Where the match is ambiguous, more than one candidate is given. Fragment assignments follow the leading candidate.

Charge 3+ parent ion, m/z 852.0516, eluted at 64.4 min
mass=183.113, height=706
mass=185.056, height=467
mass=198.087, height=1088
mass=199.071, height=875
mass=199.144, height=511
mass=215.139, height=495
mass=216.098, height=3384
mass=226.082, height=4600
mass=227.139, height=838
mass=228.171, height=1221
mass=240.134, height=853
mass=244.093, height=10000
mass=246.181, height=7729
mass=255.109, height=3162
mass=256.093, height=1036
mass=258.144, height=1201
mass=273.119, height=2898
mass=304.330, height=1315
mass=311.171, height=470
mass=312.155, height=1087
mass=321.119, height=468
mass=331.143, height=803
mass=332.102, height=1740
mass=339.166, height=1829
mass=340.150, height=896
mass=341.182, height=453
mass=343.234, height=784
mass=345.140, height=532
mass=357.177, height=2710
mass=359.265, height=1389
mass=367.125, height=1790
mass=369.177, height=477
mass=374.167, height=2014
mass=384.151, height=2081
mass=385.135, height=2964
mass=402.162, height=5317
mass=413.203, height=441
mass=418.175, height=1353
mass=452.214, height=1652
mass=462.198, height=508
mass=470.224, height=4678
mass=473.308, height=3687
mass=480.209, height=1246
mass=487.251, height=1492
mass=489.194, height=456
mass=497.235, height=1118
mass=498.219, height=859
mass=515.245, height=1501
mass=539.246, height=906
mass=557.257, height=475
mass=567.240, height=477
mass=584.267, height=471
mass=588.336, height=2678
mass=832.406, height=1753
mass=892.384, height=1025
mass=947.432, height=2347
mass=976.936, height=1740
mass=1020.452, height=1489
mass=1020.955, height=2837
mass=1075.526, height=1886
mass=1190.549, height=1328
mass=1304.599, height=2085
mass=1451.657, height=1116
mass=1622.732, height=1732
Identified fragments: 246.181 y2; 359.265 y3; 473.308 y4; 588.336 y5; 832.406 y7; 947.432 y8; 1075.526 y9; 1190.549 y10; 1304.599 y11; 1451.657 y12; 1622.732 y14; 976.936 y17^2; 1020.452 y18^2; 273.119 b3; 402.162 b4; 515.245 b5; 228.171 y2-18; 255.109 b3-18; 256.093 b3-17; 384.151 b4-18; 385.135 b4-17; 497.235 b5-18; 498.219 b5-17; 584.267 b6-18; 374.167 a4; 487.251 a5; 198.087 internal TN-18; 216.098 internal TN; 226.082 internal NE-18; 240.134 internal LSG-18; 244.093 internal NE; 258.144 internal LSG; 331.143 internal GLC[Carbamidomethyl]; 332.102 internal C[Carbamidomethyl]GN; 339.166 internal NEL-18; 345.140 internal TNE; 357.177 internal NEL; 418.175 internal SGLC[Carbamidomethyl]; 1020.955 y18^2 iso1
Shortlist:
- GTNELSGLC[Carbamidomethyl]GNFNDKDEDDNIVK (99%)
Modified residues: carbamidomethylation on C9
Monoisotopic mass: 2553.1289 Da
Precursor error: +1.6 ppm
Share of listed intensity explained: 79%
Neutral mass: 2553.133 Da
Order taken from the database: G1-N3, G7-C9, G10-N11, E17-D18, V22-K23

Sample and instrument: Enzyme used for proteolysis: trypsin. The mass spectrometer used for acquisition was Q Exactive.